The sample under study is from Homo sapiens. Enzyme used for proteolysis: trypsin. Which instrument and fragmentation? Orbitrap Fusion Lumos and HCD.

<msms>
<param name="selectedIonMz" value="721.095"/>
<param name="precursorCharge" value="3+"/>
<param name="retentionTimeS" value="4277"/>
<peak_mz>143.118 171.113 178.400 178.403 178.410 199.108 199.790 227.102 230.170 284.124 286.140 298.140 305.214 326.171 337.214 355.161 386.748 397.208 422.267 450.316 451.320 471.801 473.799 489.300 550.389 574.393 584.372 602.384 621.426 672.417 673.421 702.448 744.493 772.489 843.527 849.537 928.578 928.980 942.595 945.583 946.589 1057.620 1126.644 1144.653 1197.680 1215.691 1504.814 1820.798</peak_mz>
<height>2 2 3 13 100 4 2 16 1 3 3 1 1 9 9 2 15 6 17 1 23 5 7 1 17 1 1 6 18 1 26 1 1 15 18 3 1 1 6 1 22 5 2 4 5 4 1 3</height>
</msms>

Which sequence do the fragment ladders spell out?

The precursor is at m/z 721.095, its charge is 3+, and its neutral mass is 2160.263 Da.

y ions read from the C-terminal end; the starting point is water plus a proton (19.018):
y1 451.320: +432.302 = K(+304.21)
y2 550.389: +99.069 = V
y3 621.426: +71.037 = A
y5 849.537: +228.111 = a gap that could be D + L/I, or E + V, or M + P
y6 946.589: +97.052 = P
Subtract the last y ion from the whole peptide (MH+): 1214.68 = a gap (residues unknown)

From a start of one proton (1.007), the b ions read from the N-terminal end:
b2 489.300: +488.293 = a gap that could be P + S, after taking off the terminal +304.21
b3 602.384: +113.084 = L/I
b4 673.421: +71.037 = A
b5 772.489: +99.068 = V
b6 843.527: +71.038 = A
b7 942.595: +99.068 = V
b8 1057.620: +115.025 = D
b9 1144.653: +87.033 = S
b10 1215.691: +71.038 = A

From these steps alone: [488.293 Da]LAVAVDSAP[228.111 Da]AVK[+304.2071]. Read L as L or I.

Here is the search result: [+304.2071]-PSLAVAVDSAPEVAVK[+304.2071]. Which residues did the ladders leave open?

488.293 Da is [+304.2071]-PS, whose residues add up to 488.292.
228.111 Da is EV, whose residues add up to 228.111.
The peptide's calculated mass is 2160.265 Da.

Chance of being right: 99%
Identified fragments: 673.421 b4+; 451.320 y1+; 946.589 y6+; 621.426 y3+; 843.527 b6+; 550.389 y2+; 227.102 internal-PE; 772.489 b5+; 326.171 internal-PEV; 473.799 y6++; 942.595 b7+; 602.384 b3+; 397.208 internal-APEV; 1197.680 b10-H2O+; 1057.620 b8+; 1144.653 b9+; 199.108 internal-PE-CO; 1215.691 b10+; 286.140 internal-AVD; 849.537 y5+; 1126.644 b9-H2O+; 143.118 internal-AV-CO; 171.113 internal-AV; 305.214 whole tag; 574.393 a3+; 298.140 internal-APE; 489.300 b2+; 584.372 b3-H2O+; 744.493 a5+; 928.578 y6-H2O+